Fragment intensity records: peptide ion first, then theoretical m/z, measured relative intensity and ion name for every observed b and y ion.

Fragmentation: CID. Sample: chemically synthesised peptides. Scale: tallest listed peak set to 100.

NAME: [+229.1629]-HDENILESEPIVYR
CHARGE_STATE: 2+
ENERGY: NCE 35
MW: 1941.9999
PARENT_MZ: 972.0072
|m/z|intensité|attribution|
|:---|:---|:---|
|338.182|3|y2|
|367.229|12|b1|
|437.251|4|y3|
|482.256|58|b2|
|540.780|4|b7++|
|550.335|2|y4|
|584.296|2|b8++|
|609.840|2|y10++|
|611.299|20|b3|
|647.388|100|y5|
|648.817|24|b9++|
|697.344|10|b10++|
|725.342|39|b4|
|731.383|2|y12++|
|776.430|8|y6|
|803.420|3|b12++|
|838.426|43|b5|
|863.462|70|y7|
|884.951|15|b13++|
|951.510|31|b6|
|992.505|23|y8|
|1080.552|54|b7|
|1105.589|45|y9|
|1167.584|11|b8|
|1218.673|15|y10|
|1296.627|56|b9|
|1332.716|28|y11|
|1393.680|2|b10|
|1461.758|46|y12|
|1506.764|8|b11|
|1576.785|29|y13|
|1605.832|5|b12|
|1768.896|13|b13|

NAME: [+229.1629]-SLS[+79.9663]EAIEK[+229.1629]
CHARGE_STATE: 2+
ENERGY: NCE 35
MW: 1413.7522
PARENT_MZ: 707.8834
|m/z|intensité|attribution|
|:---|:---|:---|
|317.202|3|b1|
|345.223|3|y4++|
|376.276|46|y1|
|409.745|2|y5++|
|430.286|100|b2|
|493.244|1|y6++|
|505.318|19|y2|
|549.786|5|y7++|
|597.285|5|b3|
|618.402|14|y3|
|689.440|84|y4|
|726.327|6|b4|
|797.364|10|b5|
|818.482|22|y5|
|910.448|9|b6|
|985.480|3|y6|
|1039.491|13|b7|
|1098.565|2|y7|

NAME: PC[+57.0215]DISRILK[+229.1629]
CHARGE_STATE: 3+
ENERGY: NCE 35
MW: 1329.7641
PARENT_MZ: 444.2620
|m/z|intensité|attribution|
|:---|:---|:---|
|258.091|11|b2|
|365.171|22|b6++|
|373.118|8|b3|
|376.276|14|y1|
|379.776|4|y4++|
|421.713|11|b7++|
|423.292|10|y5++|
|478.255|4|b8++|
|479.834|21|y6++|
|486.202|1|b4|
|489.360|7|y2|
|537.348|100|y7++|
|573.234|4|b5|
|602.444|6|y3|
|617.363|63|y8++|
|729.335|1|b6|

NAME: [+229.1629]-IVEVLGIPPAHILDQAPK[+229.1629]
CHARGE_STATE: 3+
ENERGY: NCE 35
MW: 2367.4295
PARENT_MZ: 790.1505
|m/z|intensité|attribution|
|:---|:---|:---|
|272.686|2|y3++|
|343.254|5|b1|
|376.276|14|y1|
|442.323|2|b2|
|473.328|59|y2|
|507.313|1|y7++|
|544.366|16|y3|
|571.365|5|b3|
|575.843|7|y8++|
|611.361|3|y9++|
|659.888|4|y10++|
|670.434|9|b4|
|672.424|29|y4|
|678.416|57|b11++|
|708.414|100|y11++|
|734.958|40|b12++|
|764.956|1|y12++|
|783.518|9|b5|
|840.539|37|b6|
|849.014|54|b14++|
|850.009|10|y14++|
|899.543|8|y15++|
|900.535|33|y6|
|913.043|31|b15++|
|948.561|73|b16++|
|953.623|75|b7|
|997.088|3|b17++|
|1013.619|18|y7|
|1050.676|2|b8|
|1150.678|3|y8|
|1218.766|4|b10|
|1221.715|2|y9|
|1318.768|4|y10|
|1355.825|2|b11|
|1415.821|7|y11|

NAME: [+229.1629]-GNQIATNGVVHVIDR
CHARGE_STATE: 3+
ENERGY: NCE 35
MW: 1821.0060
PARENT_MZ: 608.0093
|m/z|intensité|attribution|
|:---|:---|:---|
|175.119|37|y1|
|287.192|6|b1|
|290.146|11|y2|
|320.182|35|y5++|
|369.716|20|y6++|
|401.235|13|b2|
|403.230|41|y3|
|419.251|7|y7++|
|447.761|17|y8++|
|502.298|61|y4|
|504.783|7|y9++|
|529.293|69|b3|
|555.307|41|y10++|
|590.825|39|y11++|
|639.357|78|y5|
|642.377|43|b4|
|647.367|9|y12++|
|660.865|46|b11++|
|710.399|35|b12++|
|711.397|24|y13++|
|713.414|52|b5|
|738.426|100|y6|
|766.941|17|b13++|
|768.418|11|y14++|
|814.462|33|b6|
|824.454|93|b14++|
|837.494|13|y7|
|894.516|31|y8|
|928.505|13|b7|
|985.526|44|b8|
|1008.559|19|y9|
|1084.595|19|b9|
|1109.606|11|y10|
|1180.643|4|y11|
|1183.663|13|b10|

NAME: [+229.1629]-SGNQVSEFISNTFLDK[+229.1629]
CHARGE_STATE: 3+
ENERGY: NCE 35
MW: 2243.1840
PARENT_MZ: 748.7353
|m/z|intensité|attribution|
|:---|:---|:---|
|302.697|10|y3++|
|317.202|3|b1|
|376.276|100|y1|
|426.755|3|y5++|
|483.777|6|y6++|
|488.267|5|b3|
|491.303|90|y2|
|527.293|6|y7++|
|583.835|10|y8++|
|604.387|97|y3|
|616.325|21|b4|
|715.394|45|b5|
|721.890|48|y10++|
|751.455|3|y4|
|765.406|5|y11++|
|802.426|10|b6|
|852.503|15|y5|
|878.970|21|y13++|
|931.468|44|b7|
|935.991|10|y14++|
|964.502|2|y15++|
|966.546|11|y6|
|1053.578|16|y7|
|1078.537|19|b8|
|1166.662|3|y8|
|1191.621|47|b9|
|1278.653|15|b10|
|1392.696|6|b11|

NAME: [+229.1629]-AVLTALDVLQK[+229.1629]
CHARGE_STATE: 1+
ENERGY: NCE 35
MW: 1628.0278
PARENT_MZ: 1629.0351
|m/z|intensité|attribution|
|:---|:---|:---|
|504.334|6|y2|
|513.360|7|b3|
|614.407|13|b4|
|617.418|17|y3|
|685.445|19|b5|
|716.487|42|y4|
|798.529|20|b6|
|831.514|16|y5|
|913.556|100|b7|
|944.598|11|y6|
|1012.624|69|b8|
|1015.635|12|y7|
|1116.683|14|y8|
|1125.708|50|b9|
|1229.767|17|y9|
|1253.767|36|b10|
|1328.835|13|y10|

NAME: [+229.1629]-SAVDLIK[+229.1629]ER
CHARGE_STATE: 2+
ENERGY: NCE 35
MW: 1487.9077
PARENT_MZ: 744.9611
|m/z|intensité|attribution|
|:---|:---|:---|
|304.162|1|y2|
|317.202|8|b1|
|387.755|2|y4++|
|388.239|13|b2|
|444.297|22|y5++|
|487.308|14|b3|
|501.811|2|y6++|
|586.864|4|y8++|
|593.384|6|b7++|
|602.335|99|b4|
|657.905|23|b8++|
|661.419|9|y3|
|715.419|60|b5|
|774.503|8|y4|
|828.503|10|b6|
|887.588|100|y5|
|1002.615|19|y6|
|1101.683|10|y7|
|1172.720|9|y8|
|1185.761|4|b7|
|1314.803|22|b8|

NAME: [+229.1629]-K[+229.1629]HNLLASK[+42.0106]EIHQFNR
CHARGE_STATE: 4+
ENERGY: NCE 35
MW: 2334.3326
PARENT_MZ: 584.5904
|m/z|intensité|attribution|
|:---|:---|:---|
|175.119|2|y1|
|234.454|1|y5+++|
|272.149|2|y6+++|
|280.181|2|b3+++|
|289.162|1|y2|
|294.218|2|b1++|
|315.163|1|y7+++|
|351.178|12|y5++|
|362.747|3|b2++|
|371.865|1|y8+++|
|379.250|2|b6+++|
|400.876|1|y9+++|
|407.720|4|y6++|
|408.261|5|b7+++|
|419.769|9|b3++|
|424.555|2|y10+++|
|436.230|12|y3|
|462.249|6|y11+++|
|464.962|3|b8+++|
|472.241|3|y7++|
|476.311|9|b4++|
|499.944|3|y12+++|
|507.977|7|b9+++|
|532.853|12|b5++|
|537.958|5|y13+++|
|545.671|6|b10+++|
|557.294|11|y8++|
|564.289|100|y4|
|568.371|95|b6++|
|587.428|1|b1|
|591.358|7|b11+++|
|600.810|3|y9++|
|611.887|16|b7++|
|634.044|14|b12+++|
|636.328|6|y10++|
|683.067|10|b13+++|
|692.870|7|y11++|
|696.940|18|b8++|
|701.348|24|y5|
|721.081|16|b14+++|
|749.412|5|y12++|
|761.461|69|b9++|
|806.434|3|y13++|
|814.432|6|y6|
|818.003|23|b10++|
|874.963|2|y14++|
|886.533|2|b11++|
|943.474|4|y7|
|1064.698|1|b5|
|1200.612|1|y9|

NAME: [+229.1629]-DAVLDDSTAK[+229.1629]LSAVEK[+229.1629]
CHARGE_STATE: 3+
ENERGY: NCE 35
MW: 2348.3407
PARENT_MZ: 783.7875
|m/z|intensité|attribution|
|:---|:---|:---|
|345.197|12|b1|
|376.276|14|y1|
|416.234|12|b2|
|505.318|12|y2|
|515.303|16|b3|
|604.387|11|y3|
|616.903|15|y7++|
|628.387|8|b4|
|652.421|10|y8++|
|675.424|12|y4|
|702.945|3|y9++|
|737.911|45|b10++|
|743.414|32|b5|
|746.461|100|y10++|
|762.456|42|y5|
|794.453|14|b11++|
|803.974|40|y11++|
|837.969|16|b12++|
|858.441|38|b6|
|861.488|14|y12++|
|873.488|16|b13++|
|875.540|16|y6|
|918.030|25|y13++|
|923.022|14|b14++|
|945.473|3|b7|
|967.564|12|y14++|
|987.543|23|b15++|
|1003.083|22|y15++|
|1046.520|2|b8|
|1117.557|3|b9|
|1232.798|2|y7|